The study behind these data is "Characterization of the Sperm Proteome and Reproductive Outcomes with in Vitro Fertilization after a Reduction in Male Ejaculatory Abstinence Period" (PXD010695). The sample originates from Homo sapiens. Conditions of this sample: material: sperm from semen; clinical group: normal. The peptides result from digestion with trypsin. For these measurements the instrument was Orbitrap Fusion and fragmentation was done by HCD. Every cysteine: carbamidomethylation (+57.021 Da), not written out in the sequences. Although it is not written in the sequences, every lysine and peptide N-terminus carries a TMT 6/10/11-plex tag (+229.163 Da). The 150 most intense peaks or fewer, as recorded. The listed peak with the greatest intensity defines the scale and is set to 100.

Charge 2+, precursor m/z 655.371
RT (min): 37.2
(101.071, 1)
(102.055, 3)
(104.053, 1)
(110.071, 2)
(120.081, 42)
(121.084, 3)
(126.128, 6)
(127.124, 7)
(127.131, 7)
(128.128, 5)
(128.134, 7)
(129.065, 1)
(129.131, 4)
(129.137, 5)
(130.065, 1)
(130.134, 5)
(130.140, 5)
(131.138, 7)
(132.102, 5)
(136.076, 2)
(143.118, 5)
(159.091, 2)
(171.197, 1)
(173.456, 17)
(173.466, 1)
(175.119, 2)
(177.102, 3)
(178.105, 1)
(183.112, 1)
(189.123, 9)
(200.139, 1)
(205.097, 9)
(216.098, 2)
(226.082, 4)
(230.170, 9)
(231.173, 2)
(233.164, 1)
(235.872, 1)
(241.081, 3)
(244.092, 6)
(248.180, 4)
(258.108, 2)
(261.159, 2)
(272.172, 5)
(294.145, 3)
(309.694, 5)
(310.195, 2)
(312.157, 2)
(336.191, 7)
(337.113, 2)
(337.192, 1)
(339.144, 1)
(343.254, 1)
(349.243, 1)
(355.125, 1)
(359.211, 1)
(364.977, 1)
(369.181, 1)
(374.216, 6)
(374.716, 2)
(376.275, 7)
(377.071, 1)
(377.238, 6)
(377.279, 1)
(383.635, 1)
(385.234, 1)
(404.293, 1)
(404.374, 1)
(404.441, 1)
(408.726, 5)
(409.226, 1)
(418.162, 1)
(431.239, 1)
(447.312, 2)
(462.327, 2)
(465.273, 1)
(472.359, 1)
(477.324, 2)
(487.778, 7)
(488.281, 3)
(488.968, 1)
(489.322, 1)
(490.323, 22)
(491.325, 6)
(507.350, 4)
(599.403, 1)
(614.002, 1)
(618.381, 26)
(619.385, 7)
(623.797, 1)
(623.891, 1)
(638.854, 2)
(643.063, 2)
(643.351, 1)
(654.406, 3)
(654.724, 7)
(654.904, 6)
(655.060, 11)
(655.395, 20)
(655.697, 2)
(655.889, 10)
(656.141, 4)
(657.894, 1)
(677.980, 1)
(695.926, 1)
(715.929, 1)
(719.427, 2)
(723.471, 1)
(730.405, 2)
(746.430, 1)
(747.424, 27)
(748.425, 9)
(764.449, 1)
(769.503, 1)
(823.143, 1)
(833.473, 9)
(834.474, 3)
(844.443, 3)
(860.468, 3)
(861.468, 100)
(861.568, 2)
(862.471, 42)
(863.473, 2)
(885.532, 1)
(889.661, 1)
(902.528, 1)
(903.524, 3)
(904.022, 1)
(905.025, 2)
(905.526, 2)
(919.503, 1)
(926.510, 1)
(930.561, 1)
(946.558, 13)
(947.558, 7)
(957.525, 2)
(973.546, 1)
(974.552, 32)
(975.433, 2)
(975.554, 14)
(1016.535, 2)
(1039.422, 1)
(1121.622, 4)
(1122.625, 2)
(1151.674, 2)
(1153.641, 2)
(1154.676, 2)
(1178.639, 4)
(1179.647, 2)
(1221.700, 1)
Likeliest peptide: FIQENIFGI (prob. 0.99)
PTMs: only the fixed ones
Formula: C60[13C]4H97N12[15N]O16
Share of listed intensity explained: 68%
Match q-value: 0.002
Cleavage: one end was not made by the enzyme
Interpreted peaks: 101.07: immonium Q, 102.06: immonium E, 120.08: immonium F, 121.08: immonium F 13C, 126.13: reporter, 127.12: reporter, 127.13: reporter, 128.13: reporter, 128.13: reporter, 129.13: reporter, 129.14: reporter, 130.13: reporter, 130.14: reporter, 131.14: reporter, 132.10: y1+, 177.10: internal FG-CO, 189.12: y2+, 205.10: internal FG, 216.10: internal EN-CO, 226.08: internal EN-H2O, 230.17: whole tag, 231.17: whole tag 13C, 233.16: internal IF-CO, 244.09: internal EN, 258.11: internal QE, 261.16: internal IF, 336.19: y3+, 337.19: y3+ 13C, 349.24: a1+, 377.24: b1+, 462.33: a2+, 490.32: b2+, 491.33: b2+ 13C, 618.38: b3+, 619.39: b3+ 13C, 719.43: a4+, 747.42: b4+, 748.43: b4+ 13C, 833.47: a5+, 834.47: a5+ 13C, 844.44: b5-NH3+, 861.47: b5+, 862.47: b5+ 13C, 863.47: b5+ 13C2, 946.56: a6+, 947.56: a6+ 13C, 957.53: b6-NH3+, 974.55: b6+, 975.55: b6+ 13C, 1121.62: b7+, 1122.63: b7+ 13C, 1178.64: b8+, 1179.65: b8+ 13C